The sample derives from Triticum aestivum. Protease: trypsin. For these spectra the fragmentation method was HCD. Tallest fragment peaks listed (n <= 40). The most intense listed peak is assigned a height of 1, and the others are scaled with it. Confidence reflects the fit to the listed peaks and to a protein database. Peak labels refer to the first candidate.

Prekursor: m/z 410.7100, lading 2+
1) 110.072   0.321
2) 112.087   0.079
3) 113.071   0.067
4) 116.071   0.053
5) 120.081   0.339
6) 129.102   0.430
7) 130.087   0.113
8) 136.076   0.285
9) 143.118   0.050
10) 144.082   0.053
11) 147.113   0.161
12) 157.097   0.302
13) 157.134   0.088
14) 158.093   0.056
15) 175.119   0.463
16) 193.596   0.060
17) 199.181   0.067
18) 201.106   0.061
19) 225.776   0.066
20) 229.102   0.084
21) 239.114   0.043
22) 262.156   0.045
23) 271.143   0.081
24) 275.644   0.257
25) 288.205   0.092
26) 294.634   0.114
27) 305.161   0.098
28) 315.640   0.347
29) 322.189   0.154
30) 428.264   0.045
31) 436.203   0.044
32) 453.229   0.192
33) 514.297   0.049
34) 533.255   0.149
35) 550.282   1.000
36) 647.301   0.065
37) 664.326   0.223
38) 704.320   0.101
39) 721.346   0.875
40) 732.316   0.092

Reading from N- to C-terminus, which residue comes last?
Arginine, written R.

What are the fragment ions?
y1 +R (175.119); y2 +F (322.189); y3 +M (453.229); y4 +P (550.282); y4++ (275.644); y5 +N (664.326); y6 +G (721.346); b2 +VG (157.097); b3 +N (271.143); y1-NH3 (158.093); y2-NH3 (305.161); y3-NH3 (436.203); y4-NH3 (533.255); y5-NH3 (647.301); y6-NH3 (704.320); a2 (129.102); internal PM-CO (201.106); internal PM (229.102); immonium R-NH3 (112.087); immonium F (120.081)

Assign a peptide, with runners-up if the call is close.
VGNPMFR, 99%

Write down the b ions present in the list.
b2 and b3.

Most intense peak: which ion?
The peak at m/z 550.282 belongs to y4, i.e. the last 4 residues (PMFR), charge 1+.

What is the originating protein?
Fungal lipase-type domain-containing protein (CFC21_050365, A0A9R1K4D3), residues 355 to 361 (other genes whose proteins hold it: 2).